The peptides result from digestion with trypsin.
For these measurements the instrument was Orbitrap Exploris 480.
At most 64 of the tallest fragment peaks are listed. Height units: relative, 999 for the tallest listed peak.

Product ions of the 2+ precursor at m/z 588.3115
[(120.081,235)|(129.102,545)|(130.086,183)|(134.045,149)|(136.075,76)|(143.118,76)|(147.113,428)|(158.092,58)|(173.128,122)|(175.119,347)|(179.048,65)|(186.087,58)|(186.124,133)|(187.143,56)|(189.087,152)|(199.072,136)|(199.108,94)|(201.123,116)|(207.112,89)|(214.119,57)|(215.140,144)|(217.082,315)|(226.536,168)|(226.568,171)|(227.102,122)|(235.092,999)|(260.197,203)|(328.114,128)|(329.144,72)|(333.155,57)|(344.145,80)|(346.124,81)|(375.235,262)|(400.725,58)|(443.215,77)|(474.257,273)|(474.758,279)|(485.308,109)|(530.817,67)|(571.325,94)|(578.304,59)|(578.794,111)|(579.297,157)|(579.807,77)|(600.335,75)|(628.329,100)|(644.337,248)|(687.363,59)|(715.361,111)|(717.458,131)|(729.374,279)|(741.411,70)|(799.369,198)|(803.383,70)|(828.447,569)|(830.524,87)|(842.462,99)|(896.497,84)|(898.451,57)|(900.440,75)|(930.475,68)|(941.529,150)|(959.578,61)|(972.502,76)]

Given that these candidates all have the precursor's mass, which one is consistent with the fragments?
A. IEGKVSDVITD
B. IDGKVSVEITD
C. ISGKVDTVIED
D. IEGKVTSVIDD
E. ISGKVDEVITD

Candidate E.

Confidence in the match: confident
Labelled peaks:
mz,ion
134.05,y1
235.09,y2
201.12,b2
485.31,b5
600.34,b6
729.37,b7
828.45,b8
941.53,b9
217.08,y2-H2O
173.13,a2
344.15,VDE internal
443.22,VDEV internal